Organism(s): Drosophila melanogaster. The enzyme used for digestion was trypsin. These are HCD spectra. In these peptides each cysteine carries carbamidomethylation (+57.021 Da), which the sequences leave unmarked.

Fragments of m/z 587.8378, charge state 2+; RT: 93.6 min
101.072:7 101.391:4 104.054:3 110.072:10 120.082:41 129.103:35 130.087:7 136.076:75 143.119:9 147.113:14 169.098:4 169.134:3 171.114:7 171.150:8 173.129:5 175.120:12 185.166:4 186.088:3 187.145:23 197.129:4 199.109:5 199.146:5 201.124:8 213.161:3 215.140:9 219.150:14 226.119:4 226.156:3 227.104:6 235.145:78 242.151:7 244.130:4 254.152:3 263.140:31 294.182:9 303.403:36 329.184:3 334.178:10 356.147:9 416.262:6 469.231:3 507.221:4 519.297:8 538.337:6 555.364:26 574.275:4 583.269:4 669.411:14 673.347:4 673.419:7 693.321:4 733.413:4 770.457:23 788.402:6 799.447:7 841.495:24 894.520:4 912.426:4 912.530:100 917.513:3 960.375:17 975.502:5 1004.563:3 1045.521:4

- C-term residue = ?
  It is leucine or isoleucine (L/I).

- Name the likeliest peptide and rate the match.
  YVAATNPGIRL (0.98)

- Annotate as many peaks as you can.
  {"136.076": "Y immonium", "143.119": "int(VA-CO)", "171.114": "int(VA)", "226.119": "int(AAT-H2O)", "235.145": "a2", "242.151": "int(VAA)", "244.130": "int(AAT)", "263.140": "b2", "334.178": "b3", "538.337": "y5-NH3", "555.364": "y5", "669.411": "y6", "770.457": "y7", "841.495": "y8", "894.520": "y9-H2O", "912.530": "y9"}

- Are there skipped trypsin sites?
  1, namely after R10.